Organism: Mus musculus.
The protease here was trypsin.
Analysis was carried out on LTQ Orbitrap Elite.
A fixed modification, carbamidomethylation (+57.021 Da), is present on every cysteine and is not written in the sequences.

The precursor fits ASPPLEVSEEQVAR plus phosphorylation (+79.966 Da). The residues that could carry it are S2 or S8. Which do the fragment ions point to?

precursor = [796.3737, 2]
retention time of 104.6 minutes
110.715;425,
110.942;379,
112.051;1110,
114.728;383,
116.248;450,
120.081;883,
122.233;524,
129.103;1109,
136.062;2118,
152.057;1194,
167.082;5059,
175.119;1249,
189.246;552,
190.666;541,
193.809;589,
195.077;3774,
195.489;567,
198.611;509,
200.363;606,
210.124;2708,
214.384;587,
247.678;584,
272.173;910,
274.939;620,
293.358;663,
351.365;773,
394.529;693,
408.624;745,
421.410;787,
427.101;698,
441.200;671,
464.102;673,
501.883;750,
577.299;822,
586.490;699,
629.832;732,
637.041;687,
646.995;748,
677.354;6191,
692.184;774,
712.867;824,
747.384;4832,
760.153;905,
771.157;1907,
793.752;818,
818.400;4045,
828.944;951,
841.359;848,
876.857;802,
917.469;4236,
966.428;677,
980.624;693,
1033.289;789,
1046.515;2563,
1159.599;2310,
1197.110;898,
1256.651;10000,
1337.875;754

Modified at S2: AS(+79.97)PPLEVSEEQVAR. Supporting ion data: y(12)^2 at 677.354, y(8) at 917.469 and y(11) at 1256.651. Fit: S2, not S8.

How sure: 0.99
Fragment matches:
m/z 175.119: y(1)
m/z 818.400: y(7)
m/z 917.469: y(8)
m/z 1046.515: y(9)
m/z 1159.599: y(10)
m/z 1256.651: y(11)
m/z 677.354: y(12)^2
m/z 577.299: b(6)-98
m/z 747.384: prec-98^2